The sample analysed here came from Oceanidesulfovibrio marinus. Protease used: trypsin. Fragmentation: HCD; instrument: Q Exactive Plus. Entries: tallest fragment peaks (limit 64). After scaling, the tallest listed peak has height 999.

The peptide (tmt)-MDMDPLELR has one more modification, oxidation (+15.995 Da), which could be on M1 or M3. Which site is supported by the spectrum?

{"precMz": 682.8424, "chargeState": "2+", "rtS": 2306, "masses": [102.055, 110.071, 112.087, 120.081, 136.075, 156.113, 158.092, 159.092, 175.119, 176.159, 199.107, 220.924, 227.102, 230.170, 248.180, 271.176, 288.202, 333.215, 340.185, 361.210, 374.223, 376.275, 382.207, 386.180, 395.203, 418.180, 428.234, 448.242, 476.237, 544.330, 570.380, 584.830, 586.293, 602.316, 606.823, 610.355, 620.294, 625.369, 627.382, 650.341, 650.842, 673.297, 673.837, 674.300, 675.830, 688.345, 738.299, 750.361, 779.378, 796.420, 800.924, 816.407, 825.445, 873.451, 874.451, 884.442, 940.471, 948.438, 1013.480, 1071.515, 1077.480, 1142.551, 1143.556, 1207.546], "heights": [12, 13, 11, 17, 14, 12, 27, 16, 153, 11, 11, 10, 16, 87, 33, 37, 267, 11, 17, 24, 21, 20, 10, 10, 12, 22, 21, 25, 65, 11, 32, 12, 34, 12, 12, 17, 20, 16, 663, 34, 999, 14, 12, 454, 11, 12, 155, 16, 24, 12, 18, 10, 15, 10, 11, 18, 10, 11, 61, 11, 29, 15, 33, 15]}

It is on M3, making the peptide (tmt)-MDM(ox)DPLELR. It is M3, and not M1, that fits b1 at 361.210 and b2 at 476.237.

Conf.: very high
Annotated peaks:
* 102.055 = immonium E
* 112.087 = immonium R-17
* 158.092 = y1-17
* 175.119 = y1
* 230.170 = tag ion
* 271.176 = y2-17
* 288.202 = y2
* 333.215 = a1
* 340.185 = internal-PLE
* 361.210 = b1
* 448.242 = a2
* 476.237 = b2
* 610.355 = y5-17
* 627.382 = y5
* 650.842 = p-64^2
* 673.837 = p-18^2
* 674.300 = b4-64
* 738.299 = b4
* 825.445 = y7-64
* 884.442 = b6-64
* 940.471 = y8-64
* 948.438 = b6
* 1013.480 = b7-64
* 1077.480 = b7